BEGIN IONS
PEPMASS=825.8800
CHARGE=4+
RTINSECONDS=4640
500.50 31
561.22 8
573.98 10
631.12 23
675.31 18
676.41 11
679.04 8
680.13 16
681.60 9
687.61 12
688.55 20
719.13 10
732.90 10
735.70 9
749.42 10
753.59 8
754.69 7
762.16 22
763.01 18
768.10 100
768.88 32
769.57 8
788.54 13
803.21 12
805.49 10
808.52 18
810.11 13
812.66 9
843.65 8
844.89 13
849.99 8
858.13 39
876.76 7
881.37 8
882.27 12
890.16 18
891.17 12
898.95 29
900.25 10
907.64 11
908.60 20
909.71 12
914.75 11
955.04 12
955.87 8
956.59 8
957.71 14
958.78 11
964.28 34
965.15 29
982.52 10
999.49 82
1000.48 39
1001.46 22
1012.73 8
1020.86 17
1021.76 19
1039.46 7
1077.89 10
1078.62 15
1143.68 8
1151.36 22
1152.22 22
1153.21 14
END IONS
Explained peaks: 561.22 (y4); 675.31 (y5 +N); 788.54 (y6 +L); 999.49 (y8 +PN); 500.50 (y8^2+); 808.52 (y13^2+); 890.16 (y14^2+ +Y); 688.55 (b12^2+); 762.16 (b13^2+ +F); 843.65 (b14^2+ +Y); 964.28 (b16^2+ +EI); 1000.48 (y8 M+1)
Rank 1: ADNNFNKEQQN[Deamidated]AFYEILNM[Oxidation]PNLNEEQR (doubtful, 25%); else ADNNFN[Deamidated]KEQQNAFYEILNM[Oxidation]PNLNEEQR (doubtful, 15%); else ADN[Deamidated]NFNKEQQNAFYEILNM[Oxidation]PNLNEEQR (doubtful, 15%); else ADNN[Deamidated]FNKEQQNAFYEILNM[Oxidation]PNLNEEQR (doubtful, 15%); else none of these (doubtful, 30%)
The doubt is over which residue is modified.

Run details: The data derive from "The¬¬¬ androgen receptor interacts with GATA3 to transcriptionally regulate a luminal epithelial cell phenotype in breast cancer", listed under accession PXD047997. The sample originates from Homo sapiens. Sample conditions: material: breast cancer cell line chromatin; extract: chromatin immunoprecipitation (RIME). The enzyme used for digestion was trypsin. Tandem mass spectra were obtained on LTQ Orbitrap Velos by means of CID fragmentation. MS2 resolution: low (0.5 m/z tolerance).